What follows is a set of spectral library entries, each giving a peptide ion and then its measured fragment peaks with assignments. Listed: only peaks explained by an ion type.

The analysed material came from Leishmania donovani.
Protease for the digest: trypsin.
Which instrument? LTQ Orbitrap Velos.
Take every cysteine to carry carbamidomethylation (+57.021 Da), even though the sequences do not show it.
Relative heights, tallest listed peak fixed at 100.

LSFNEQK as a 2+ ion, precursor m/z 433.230
518.252  19 y4 | 591.289  5 b5 | 665.310  100 y5 | 719.333  6 b6 | 752.371  41 y6
Probability: 99%